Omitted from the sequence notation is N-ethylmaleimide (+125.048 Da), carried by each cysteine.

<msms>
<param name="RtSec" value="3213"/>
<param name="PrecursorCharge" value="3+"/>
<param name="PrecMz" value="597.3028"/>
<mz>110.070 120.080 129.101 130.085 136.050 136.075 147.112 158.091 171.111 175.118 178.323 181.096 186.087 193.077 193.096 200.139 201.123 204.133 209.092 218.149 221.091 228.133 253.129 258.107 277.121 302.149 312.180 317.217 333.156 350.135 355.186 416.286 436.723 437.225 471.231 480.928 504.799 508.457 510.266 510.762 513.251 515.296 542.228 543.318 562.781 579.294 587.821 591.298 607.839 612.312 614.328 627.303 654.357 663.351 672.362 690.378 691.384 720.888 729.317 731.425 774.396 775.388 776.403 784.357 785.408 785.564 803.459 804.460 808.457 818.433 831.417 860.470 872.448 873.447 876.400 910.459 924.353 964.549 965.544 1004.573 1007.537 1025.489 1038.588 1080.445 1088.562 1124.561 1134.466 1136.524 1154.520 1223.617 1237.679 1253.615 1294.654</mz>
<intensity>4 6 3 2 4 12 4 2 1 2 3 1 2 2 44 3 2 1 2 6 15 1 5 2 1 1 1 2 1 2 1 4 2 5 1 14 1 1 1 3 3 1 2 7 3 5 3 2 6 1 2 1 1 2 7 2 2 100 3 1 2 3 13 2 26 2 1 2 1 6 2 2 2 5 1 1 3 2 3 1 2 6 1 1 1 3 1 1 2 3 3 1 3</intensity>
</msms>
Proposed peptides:
- GYEPEEGLRVEDVVAK 99%
Modifications: none; Monoisotopic mass: 1788.8894 Da; Error: -1.6 ppm; Share of listed intensity explained: 63%; Backbone bonds with an ion: 9 of 15; Neutral mass: 1788.887 Da; Order not fixed by the main ion series: G1-Y2, G7-D12
Identified fragments: y1-H2O = 129.10; y1-NH3 = 130.09; immonium Y = 136.08; y1 = 147.11; int GL = 171.11; a2 = 193.10; y2-H2O = 200.14; y2-NH3 = 201.12; y2 = 218.15; b2 = 221.09; y3 = 317.22; b3 = 350.14; y4 = 416.29; y13^3 = 480.93; y10^2 = 543.32; parent-H2O^3 = 591.30; y11^2 = 607.84; y12-H2O^2 = 663.35; y12^2 = 672.36; y13^2 = 720.89; y14-H2O^2 = 776.40; y14^2 = 785.41

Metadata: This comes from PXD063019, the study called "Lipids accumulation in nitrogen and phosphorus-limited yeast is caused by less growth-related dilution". Organisms in this study: Yarrowia lipolytica and Rhodotorula toruloides. Experimental condition: strain: IFO0880; material: cells; method: label-free data-dependent acquisition, Orbitrap Fusion Lumos. The digest was prepared with trypsin. Fragmentation method: HCD.